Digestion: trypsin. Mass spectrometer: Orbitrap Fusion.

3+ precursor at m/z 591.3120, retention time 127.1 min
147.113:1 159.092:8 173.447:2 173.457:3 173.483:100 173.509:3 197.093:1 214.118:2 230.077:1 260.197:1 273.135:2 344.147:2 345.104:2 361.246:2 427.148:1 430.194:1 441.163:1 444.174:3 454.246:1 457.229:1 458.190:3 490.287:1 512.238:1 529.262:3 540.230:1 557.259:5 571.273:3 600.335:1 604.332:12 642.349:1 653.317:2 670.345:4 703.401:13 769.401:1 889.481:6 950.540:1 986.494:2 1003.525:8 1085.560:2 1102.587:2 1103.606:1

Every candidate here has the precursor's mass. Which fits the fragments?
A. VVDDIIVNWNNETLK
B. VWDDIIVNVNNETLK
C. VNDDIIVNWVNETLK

Pick C, VNDDIIVNWVNETLK. For the b and y ions, the match counts are 5 for A, 5 for B and 13 for C.

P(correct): 0.99
Peak assignments:
147.113: y1
159.092: W immonium
197.093: b2-NH3
214.118: b2
260.197: y2
344.147: int DDI
345.104: int NDD
361.246: y3
427.148: b4-NH3
444.174: b4
457.229: int DDII
458.190: int NDDI
490.287: y4
529.262: a5
540.230: b5-NH3
557.259: b5
604.332: y5
642.349: a6
653.317: b6-NH3
670.345: b6
703.401: y6
889.481: y7
986.494: y8-NH3
1003.525: y8
1085.560: y9-NH3
1102.587: y9